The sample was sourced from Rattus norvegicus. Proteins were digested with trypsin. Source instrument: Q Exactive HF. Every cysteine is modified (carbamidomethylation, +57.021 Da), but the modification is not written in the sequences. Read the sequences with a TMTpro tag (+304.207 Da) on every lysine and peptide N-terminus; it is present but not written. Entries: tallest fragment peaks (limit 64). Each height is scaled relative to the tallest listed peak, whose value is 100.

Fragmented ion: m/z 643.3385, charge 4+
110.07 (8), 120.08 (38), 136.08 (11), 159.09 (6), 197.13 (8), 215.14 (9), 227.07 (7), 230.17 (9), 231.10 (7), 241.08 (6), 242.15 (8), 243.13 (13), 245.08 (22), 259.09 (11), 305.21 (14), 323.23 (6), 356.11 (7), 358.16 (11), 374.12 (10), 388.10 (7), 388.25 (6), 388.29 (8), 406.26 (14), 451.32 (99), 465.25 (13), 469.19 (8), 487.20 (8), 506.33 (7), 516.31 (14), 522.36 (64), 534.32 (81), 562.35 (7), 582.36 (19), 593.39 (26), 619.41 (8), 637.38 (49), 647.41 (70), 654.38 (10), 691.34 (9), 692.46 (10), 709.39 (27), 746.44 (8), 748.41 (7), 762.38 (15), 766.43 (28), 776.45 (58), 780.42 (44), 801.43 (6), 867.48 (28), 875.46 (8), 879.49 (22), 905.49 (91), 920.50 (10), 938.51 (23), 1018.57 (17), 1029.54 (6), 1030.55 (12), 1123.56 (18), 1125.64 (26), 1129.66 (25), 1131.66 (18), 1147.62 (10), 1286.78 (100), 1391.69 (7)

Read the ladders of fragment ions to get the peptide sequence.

Precursor: m/z 643.3385; charge: 4+; neutral mass: 2569.325 Da.

y ladder as read from the C-terminus, with water plus a proton (19.018) as the base:
y1 451.32: +432.30 = K(+304.21)
y2 522.36: +71.04 = A
y3 637.38: +115.02 = D
y4 766.43: +129.05 = E
y5 867.48: +101.05 = T
y6 938.51: +71.03 = A
Subtract the last y ion from the whole peptide (MH+): 1631.82 = an unresolved gap

b series | from N-terminus | start H+ (1.007):
b1 406.26: +405.25 = T with the terminal +304.21
b2 534.32: +128.06 = Q
b3 647.41: +113.09 = L/I
b4 776.45: +129.04 = E
b5 905.49: +129.04 = E
b6 1018.57: +113.08 = L/I
b7 1147.62: +129.05 = E
b9 1391.69: +244.07 = maybe D + E, or M(+15.99) + P; order not shown

Given the precursor mass, the b ion at 1391.69 and the y ion at 938.51 break bonds that are 241.14 apart: maybe L/I + Q; order not shown

That gives TQLEELE{244.07}{241.14}ATEDAK; these steps do not settle the rest. Read L as L or I.

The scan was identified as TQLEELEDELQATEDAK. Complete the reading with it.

244.07 Da is DE, whose residues add up to 244.070.
241.14 Da is LQ, whose residues add up to 241.143.
Calculated mass 2569.326 Da; observed 2569.325 Da.

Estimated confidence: 0.99
What each peak is: LE-28 internal at 215.14 | ED-18 internal at 227.07 | TE internal at 231.10 | EE-18 internal at 241.08 | QL internal at 242.15 | LE internal at 243.13 | ED internal at 245.08 | EE internal at 259.09 | whole tag at 305.21 | EDE-18 internal at 356.11 | LED internal at 358.16 | EDE internal at 374.12 | b1 at 406.26 | y1 at 451.32 | ELED internal at 487.20 | a2 at 506.33 | b2-18 at 516.31 | y2 at 522.36 | b2 at 534.32 | a3 at 619.41 | y3 at 637.38 | b3 at 647.41 | y4 at 766.43 | b4 at 776.45 | y5 at 867.48 | b5 at 905.49 | y6-18 at 920.50 | y6 at 938.51 | b6 at 1018.57 | b7 at 1147.62 | b9 at 1391.69